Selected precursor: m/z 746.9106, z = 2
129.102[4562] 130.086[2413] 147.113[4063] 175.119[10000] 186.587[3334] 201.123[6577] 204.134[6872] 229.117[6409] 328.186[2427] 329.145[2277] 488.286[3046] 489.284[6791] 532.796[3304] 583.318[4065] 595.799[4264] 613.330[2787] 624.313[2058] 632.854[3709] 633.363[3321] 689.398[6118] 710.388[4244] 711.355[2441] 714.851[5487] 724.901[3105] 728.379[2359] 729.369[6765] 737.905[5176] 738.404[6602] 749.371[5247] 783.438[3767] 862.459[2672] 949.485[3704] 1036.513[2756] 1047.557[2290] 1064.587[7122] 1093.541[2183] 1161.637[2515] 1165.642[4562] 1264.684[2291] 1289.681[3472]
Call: N[Deamidated]IVTPRTPPPSQGK, 99%
Molecular formula: C65H109N19O21
Calculated mass: 1491.8045 Da
Error: +1.4 ppm
Source protein: Myelin basic protein (Mbp, P04370)
Organism: Mus musculus
Observed mass: 1491.807 Da
Stretches of unproven order: P5-T7, P10-S11
Annotated peaks: y1-H2O 129.102 | y1-NH3 130.086 | y1 147.113 | a2 201.123 | y2 204.134 | b2 229.117 | b3 328.186 | b9++ 489.284 | y10++ 532.796 | y11++ 583.318 | y6 613.330 | y12++ 632.854 | y13++ 689.398 | y7 710.388 | p-H2O++ 737.905 | p-NH3++ 738.404 | b7 783.438 | y10-NH3 1047.557 | y10 1064.587 | b11 1161.637 | y11 1165.642 | y12 1264.684 | b12 1289.681

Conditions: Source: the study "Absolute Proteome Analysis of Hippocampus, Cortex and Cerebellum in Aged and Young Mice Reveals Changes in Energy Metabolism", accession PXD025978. Biological source: Mus musculus. Experimental condition: strain: C57BL/10J; extract: SDS lysate, MED FASP LysC and trypsin digest. Digestion: trypsin. MS/MS on Q Exactive HF, fragmentation by HCD.